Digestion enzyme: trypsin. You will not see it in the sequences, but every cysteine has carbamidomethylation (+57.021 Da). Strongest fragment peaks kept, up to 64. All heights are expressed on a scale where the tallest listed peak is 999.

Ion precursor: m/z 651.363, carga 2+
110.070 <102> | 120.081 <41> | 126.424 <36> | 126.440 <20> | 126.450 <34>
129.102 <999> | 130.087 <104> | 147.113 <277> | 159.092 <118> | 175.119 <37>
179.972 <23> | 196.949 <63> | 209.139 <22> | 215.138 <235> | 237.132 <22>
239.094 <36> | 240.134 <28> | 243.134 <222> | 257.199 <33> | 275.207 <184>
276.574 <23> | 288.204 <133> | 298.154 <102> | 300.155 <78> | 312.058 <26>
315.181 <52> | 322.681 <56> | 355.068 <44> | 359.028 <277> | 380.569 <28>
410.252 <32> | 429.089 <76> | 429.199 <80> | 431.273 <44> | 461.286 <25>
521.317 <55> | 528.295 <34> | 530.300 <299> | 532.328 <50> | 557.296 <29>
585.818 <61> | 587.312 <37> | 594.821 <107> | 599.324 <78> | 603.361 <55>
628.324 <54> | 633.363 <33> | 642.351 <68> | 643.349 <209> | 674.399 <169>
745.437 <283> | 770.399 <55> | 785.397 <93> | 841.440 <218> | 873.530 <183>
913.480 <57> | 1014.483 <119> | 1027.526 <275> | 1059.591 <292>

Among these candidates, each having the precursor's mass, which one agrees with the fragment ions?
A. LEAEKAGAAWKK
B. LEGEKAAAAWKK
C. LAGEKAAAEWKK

B: LEGEKAAAAWKK. A count of matched b and y ions gives 13 for A, 19 for B and 6 for C.

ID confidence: confident
Fragment ions: 147.113 = y(1) | 275.207 = y(2) | 461.286 = y(3) | 532.328 = y(4) | 603.361 = y(5) | 674.399 = y(6) | 745.437 = y(7) | 873.530 = y(8) | 1059.591 = y(10) | 530.300 = y(10)^2 | 594.821 = y(11)^2 | 243.134 = b(2) | 300.155 = b(3) | 429.199 = b(4) | 557.296 = b(5) | 628.324 = b(6) | 770.399 = b(8) | 841.440 = b(9) | 1027.526 = b(10) | 129.102 = y(1)-H2O | 130.087 = y(1)-NH3 | 257.199 = y(2)-H2O | 585.818 = y(11)-H2O^2 | 215.138 = a(2) | 642.351 = precursor-H2O^2 | 315.181 = int. WK | 159.092 = Imm-W